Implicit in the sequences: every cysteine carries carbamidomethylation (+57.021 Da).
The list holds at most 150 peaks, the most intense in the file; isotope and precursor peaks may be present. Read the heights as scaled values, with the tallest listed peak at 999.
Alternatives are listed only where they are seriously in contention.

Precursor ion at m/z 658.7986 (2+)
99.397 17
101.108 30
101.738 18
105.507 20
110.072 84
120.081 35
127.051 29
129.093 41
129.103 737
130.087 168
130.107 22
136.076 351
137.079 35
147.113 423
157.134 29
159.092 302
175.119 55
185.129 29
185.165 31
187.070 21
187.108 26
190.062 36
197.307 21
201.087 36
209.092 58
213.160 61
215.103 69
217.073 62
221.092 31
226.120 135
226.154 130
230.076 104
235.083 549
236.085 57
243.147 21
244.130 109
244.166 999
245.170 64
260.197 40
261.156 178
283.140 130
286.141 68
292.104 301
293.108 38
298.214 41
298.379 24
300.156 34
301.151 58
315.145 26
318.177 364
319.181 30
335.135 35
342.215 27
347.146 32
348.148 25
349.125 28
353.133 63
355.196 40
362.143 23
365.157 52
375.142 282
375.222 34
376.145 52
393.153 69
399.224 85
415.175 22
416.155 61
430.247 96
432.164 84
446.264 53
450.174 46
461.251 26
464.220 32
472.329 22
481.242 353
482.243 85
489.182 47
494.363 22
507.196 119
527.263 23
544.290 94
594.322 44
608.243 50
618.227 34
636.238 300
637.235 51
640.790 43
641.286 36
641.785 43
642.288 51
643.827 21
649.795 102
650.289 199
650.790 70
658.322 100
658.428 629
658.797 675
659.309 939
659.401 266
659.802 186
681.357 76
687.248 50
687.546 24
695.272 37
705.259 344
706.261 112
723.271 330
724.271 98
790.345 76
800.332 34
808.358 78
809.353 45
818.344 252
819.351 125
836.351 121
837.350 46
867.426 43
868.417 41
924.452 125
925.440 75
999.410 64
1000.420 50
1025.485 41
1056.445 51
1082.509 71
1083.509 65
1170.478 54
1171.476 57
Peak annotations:
* 147.11 = y(1)
* 261.16 = y(2)
* 318.18 = y(3)
* 481.24 = y(4)
* 594.32 = y(5)
* 681.36 = y(6)
* 867.43 = y(8)
* 924.45 = y(9)
* 1025.49 = y(10)
* 1082.51 = y(11)
* 235.08 = b(2)
* 292.10 = b(3)
* 393.15 = b(4)
* 450.17 = b(5)
* 507.20 = b(6)
* 636.24 = b(7)
* 723.27 = b(8)
* 362.14 = b(8)^2
* 836.35 = b(9)
* 999.41 = b(10)
* 1056.45 = b(11)
* 1170.48 = b(12)
* 129.10 = y(1)-18
* 130.09 = y(1)-17
* 243.15 = y(2)-18
* 244.13 = y(2)-17
* 301.15 = y(3)-17
* 464.22 = y(4)-17
* 217.07 = b(2)-18
* 375.14 = b(4)-18
* 432.16 = b(5)-18
* 489.18 = b(6)-18
* 618.23 = b(7)-18
* 705.26 = b(8)-18
* 353.13 = b(8)-18^2
* 818.34 = b(9)-18
* 365.16 = a(4)
* 608.24 = a(7)
* 695.27 = a(8)
* 808.36 = a(9)
* 649.80 = precursor-18^2
* 650.29 = precursor-17^2
* 658.80 = precursor^2
* 187.07 = int GE
* 221.09 = int YG
* 335.14 = int YGN
* 101.11 = imm. K
* 110.07 = imm. H
* 136.08 = imm. Y
* 130.11 = y(1)-18+i
* 137.08 = imm. Y+i
* 236.09 = b(2)+i
* 293.11 = b(3)+i
* 319.18 = y(3)+i
* 376.15 = b(4)-18+i
* 482.24 = y(4)+i
* 650.79 = precursor-17^2+i
* 706.26 = b(8)-18+i
* 724.27 = b(8)+i
* 819.35 = b(9)-18+i
* 837.35 = b(9)+i
* 1000.42 = b(10)+i
* 1083.51 = y(11)+i
* 1171.48 = b(12)+i
Hits: {"HN[Ammonia-loss]GTGGESIYGNK": 0.75}

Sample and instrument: The peptides result from digestion with trypsin. Peptides were fragmented with HCD.